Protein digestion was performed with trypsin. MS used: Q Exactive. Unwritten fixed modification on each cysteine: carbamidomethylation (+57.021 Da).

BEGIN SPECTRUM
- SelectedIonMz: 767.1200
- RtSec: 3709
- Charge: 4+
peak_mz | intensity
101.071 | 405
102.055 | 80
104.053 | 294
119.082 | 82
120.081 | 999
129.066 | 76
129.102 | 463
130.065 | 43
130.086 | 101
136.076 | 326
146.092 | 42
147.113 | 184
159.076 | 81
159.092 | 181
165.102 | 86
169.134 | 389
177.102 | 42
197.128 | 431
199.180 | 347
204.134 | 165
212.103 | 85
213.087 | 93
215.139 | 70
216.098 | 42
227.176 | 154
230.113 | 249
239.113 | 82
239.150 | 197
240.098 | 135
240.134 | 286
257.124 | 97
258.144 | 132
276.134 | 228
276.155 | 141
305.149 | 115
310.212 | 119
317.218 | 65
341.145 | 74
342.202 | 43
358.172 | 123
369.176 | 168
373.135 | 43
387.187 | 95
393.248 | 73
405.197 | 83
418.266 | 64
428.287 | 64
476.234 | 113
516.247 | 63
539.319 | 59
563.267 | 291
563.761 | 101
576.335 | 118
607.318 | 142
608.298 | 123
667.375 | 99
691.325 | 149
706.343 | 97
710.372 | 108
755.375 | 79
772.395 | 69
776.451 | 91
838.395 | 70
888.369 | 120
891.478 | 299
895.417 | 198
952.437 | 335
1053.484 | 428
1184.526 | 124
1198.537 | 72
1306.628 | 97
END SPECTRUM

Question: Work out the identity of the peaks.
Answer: 147.113 is y1; 276.155 is y2; 405.197 is y3; 476.234 is y4; 563.267 is y5; 691.325 is y6; 838.395 is y7; 895.417 is y8; 952.437 is y9; 1053.484 is y10; 1184.526 is y11; 772.395 is b7; 706.343 is b13^2; 129.102 is y1-18; 130.086 is y1-17; 258.144 is y2-18; 387.187 is y3-18; 239.150 is b2-18; 240.134 is b2-17; 120.081 is b2-18^2; 607.318 is b6-18; 755.375 is b7-17; 563.761 is b10-18^2; 1198.537 is b11-17; 101.071 is a1; 159.076 is TG internal; 169.134 is PV-28 internal; 197.128 is PV internal; 212.103 is TQ-18 internal; 213.087 is PD internal; 215.139 is IT internal; 216.098 is QS internal; 230.113 is TQ internal; 257.124 is QQ internal; 276.134 is FQ internal; 310.212 is PVI internal; 358.172 is TQQ internal; 369.176 is PDGV internal; 373.135 is QED internal; 516.247 is PDGVF internal; 539.319 is PVITQ internal; 667.375 is PVITQQ internal; 102.055 is immonium E; 104.053 is immonium M

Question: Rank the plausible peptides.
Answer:
* QKPDGVFQEDAPVITQQMTGGFQSAEEK	99%
Probable second peptide in the scan: LLDNWDSLGTTLGK/2 at m/z 766.90, with 204.134 is y2; 227.176 is b2; 317.218 is y3; 342.202 is b3; 418.266 is y4; 576.335 is y6; 776.451 is y8; 891.478 is y9; 1306.628 is y12